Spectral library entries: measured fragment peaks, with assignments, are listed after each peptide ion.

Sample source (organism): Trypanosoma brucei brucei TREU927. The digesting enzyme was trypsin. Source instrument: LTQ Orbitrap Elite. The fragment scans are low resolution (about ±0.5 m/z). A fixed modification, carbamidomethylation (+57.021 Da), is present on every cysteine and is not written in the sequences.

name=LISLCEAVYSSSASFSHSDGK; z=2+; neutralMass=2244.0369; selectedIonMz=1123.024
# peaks
406.12 / 0.081 <y4>
543.23 / 0.132 <y5>
630.32 / 0.124 <y6>
642.28 / 0.258
643.35 / 0.091
656.36 / 0.081
660.20 / 0.105
755.42 / 0.191
777.48 / 0.122 <y7>
787.58 / 0.101 <b7>
864.35 / 0.195 <y8>
865.38 / 0.094 <y8 iso1>
868.55 / 0.086 <b8-18>
909.99 / 0.091 <y17^2>
935.54 / 0.104 <y9>
936.55 / 0.107
966.81 / 0.158 <y18^2>
1001.17 / 0.082 <y19-18^2>
1010.25 / 0.424 <y19^2>
1022.40 / 0.196 <y10>
1023.60 / 0.162
1049.73 / 0.082 <b9>
1091.82 / 0.086
1105.67 / 0.159
1109.56 / 0.317 <y11>
1110.53 / 0.132 <y11 iso1>
1196.61 / 0.688 <y12>
1197.48 / 0.374 <y12 iso1>
1341.60 / 0.184 <y13-18>
1359.58 / 1.000 <y13>
1360.57 / 0.732 <y13 iso1>
1361.60 / 0.214
1458.75 / 0.249 <y14>
1459.69 / 0.232 <y14 iso1>
1460.77 / 0.093
1529.69 / 0.182 <y15>
1530.72 / 0.154 <y15 iso1>
1658.87 / 0.112 <y16>
1659.73 / 0.131 <y16 iso1>
1818.72 / 0.091 <y17>
Confidence: very high, 99%